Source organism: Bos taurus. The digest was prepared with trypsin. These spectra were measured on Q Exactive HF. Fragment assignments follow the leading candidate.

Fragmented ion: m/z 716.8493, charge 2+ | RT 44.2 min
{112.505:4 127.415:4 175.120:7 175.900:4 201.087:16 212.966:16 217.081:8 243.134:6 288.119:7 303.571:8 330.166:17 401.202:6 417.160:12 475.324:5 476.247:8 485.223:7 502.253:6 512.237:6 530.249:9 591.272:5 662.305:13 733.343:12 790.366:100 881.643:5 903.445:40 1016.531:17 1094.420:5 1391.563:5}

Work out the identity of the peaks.
175.120  y1 +R
476.247  y4 +EAT
591.272  y5 +D
662.305  y6 +A
733.343  y7 +A
790.366  y8 +G
903.445  y9 +L
1016.531  y10 +L
201.087  b2 +AQ(deam)
288.119  b3 +S
417.160  b4 +E
530.249  b5 +L
512.237  b5-H2O
502.253  a5
217.081  int. Q(deam)S
243.134  int. EL
330.166  int. SEL

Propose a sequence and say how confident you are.
  AQ(deam)SELLGAADEATR: 0.98